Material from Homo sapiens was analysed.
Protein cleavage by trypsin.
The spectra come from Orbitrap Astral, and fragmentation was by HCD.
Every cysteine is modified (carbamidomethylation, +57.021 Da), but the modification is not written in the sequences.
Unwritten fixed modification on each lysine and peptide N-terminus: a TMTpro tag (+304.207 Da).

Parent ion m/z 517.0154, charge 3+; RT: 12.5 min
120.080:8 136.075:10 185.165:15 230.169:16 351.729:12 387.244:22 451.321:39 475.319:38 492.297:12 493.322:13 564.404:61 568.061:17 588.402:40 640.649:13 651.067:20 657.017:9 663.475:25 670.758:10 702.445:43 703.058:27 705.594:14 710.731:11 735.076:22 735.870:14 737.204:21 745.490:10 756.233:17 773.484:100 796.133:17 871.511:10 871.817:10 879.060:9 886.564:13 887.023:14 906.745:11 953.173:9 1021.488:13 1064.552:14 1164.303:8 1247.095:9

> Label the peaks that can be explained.
451.321 -> y1 +K; 564.404 -> y2 +I; 663.475 -> y3 +V; 475.319 -> b2 +GL; 588.402 -> b3 +L; 702.445 -> b4 +N; 773.484 -> b5 +A; 886.564 -> b6 +I; 745.490 -> a5

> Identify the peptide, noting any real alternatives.
GLLNAIVIK
Certainty: confident, 99%

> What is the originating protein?
Ornithine aminotransferase, mitochondrial (OAT, P04181), residues 375 to 383.

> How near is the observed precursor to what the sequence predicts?
From the calculated m/z, 517.0159, an error of -1.0 ppm follows.